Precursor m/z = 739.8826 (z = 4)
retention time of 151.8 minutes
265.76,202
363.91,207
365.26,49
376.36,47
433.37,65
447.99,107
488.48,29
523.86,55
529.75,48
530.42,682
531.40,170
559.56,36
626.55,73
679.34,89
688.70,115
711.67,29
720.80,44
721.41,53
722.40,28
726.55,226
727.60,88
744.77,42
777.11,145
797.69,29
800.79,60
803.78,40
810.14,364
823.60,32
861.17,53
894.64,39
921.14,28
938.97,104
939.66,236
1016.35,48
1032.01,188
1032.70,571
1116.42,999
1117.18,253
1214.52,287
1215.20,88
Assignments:
265.76 y3²⁺
363.91 y5²⁺
376.36 y1
433.37 y2
447.99 y7²⁺
530.42 y3
531.40 y3+i
726.55 y5
727.60 y5+i
797.69 y6
803.78 b12²⁺
861.17 b13²⁺
894.64 y7
938.97 b14²⁺
1032.01 b15²⁺
1116.42 b17²⁺
1214.52 b19²⁺
Sequences that fit:
  [+229.1629]-NEPYLEAAC[+57.0215]NDVDRWPAPVPGK[+229.1629] | 0.90
Chemical formula: C126[13C]8H204N32[15N]2O39S
Intensity explained: 58%
Bonds covered: 9 of 21
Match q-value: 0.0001
From protein: Protein DENND6A (DENND6A, Q8IWF6)
Residues: 200-221
Neutral mass: 2955.501 Da
Stretches of unproven order: N1-V12, P18-V19

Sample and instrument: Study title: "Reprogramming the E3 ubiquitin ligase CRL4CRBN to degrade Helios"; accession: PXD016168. Taxon: Homo sapiens. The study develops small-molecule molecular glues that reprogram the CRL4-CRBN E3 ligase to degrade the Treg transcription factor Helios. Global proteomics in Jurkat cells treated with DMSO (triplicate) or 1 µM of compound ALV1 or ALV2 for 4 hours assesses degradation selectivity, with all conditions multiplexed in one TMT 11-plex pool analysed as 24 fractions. Sample conditions: run type: fraction series; strain: Jurkat; material: cells; health: T-cell acute lymphoblastic leukemia cell line; time: 4 hours; tmt channels: vehicle (DMSO) x3, ALV1 1 µM, ALV2 1 µM; fraction: 14. The protease used was trypsin. The spectra come from Orbitrap Fusion Lumos, and fragmentation was by CID. The fragment scans are low resolution (about ±0.5 m/z).